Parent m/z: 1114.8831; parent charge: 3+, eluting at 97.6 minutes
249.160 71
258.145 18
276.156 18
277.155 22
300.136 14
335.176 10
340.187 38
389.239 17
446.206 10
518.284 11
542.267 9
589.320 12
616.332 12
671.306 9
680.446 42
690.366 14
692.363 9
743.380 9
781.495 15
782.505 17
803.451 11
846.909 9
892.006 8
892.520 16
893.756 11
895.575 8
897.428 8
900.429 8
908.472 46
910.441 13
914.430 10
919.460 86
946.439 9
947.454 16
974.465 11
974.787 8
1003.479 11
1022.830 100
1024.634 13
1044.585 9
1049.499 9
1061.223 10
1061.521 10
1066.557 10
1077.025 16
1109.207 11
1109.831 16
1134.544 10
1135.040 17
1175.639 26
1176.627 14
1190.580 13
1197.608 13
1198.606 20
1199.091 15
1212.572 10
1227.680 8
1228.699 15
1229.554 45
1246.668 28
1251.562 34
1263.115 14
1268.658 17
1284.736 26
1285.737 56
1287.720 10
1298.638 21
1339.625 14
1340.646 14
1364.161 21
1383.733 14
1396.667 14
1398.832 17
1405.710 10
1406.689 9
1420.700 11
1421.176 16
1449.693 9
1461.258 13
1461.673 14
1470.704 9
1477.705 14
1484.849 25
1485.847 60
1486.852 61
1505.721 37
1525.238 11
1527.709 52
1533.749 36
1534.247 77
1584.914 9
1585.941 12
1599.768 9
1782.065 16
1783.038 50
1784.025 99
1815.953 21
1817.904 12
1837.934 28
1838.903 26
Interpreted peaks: 276.156 y2 +EK; 389.239 y3 +I; 518.284 y4 +E; 589.320 y5 +A; 690.366 y6 +T; 803.451 y7 +L; 1044.585 y9 +QL; 1175.639 y10 +M; 1246.668 y11 +A; 1383.733 y12 +H; 692.363 y12 2+; 1815.953 y16; 908.472 y16 2+; 1077.025 y19 2+ +SLD(na); 1134.544 y20 2+ +D; 1198.606 y21 2+ +K; 1263.115 y22 2+ +E; 1298.638 y23 2+ +A; 1364.161 y24 2+ +M; 1420.700 y25 2+ +L; 1533.749 y27 2+ +PE; 1022.830 y27 3+; 277.155 b2 +YL; 616.332 b5 +PEL; 947.454 b8 +MAE; 1190.580 b10 +KD; 1527.709 b13 +SLD(na); 1477.705 b26 2+; 1534.247 b27 2+ +I; 258.145 y2-H2O; 1525.238 b27-H2O 2+; 249.160 a2; 919.460 a8; 1109.207 prec-NH3 3+; 340.187 int(LPE); 542.267 int(PELMA); 671.306 int(PELMAE); 1135.040 y20 2+ isotope
Plausible peptides:
* YLPELMAEKDSLDPSFTHAMQLLTAEIEK + a sodium ion in place of a proton (+21.982 Da) (site open) [strong]
Species: Homo sapiens | Neutral mass: 3341.627 Da

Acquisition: Material from Homo sapiens was analysed. Sample details: material: anti-Flag immunoprecipitate from whole-cell lysate; extract: Flag affinity pull-down, SDS-PAGE gel bands. Cleaved with trypsin. Fragmentation by HCD; spectra measured on Q Exactive HF.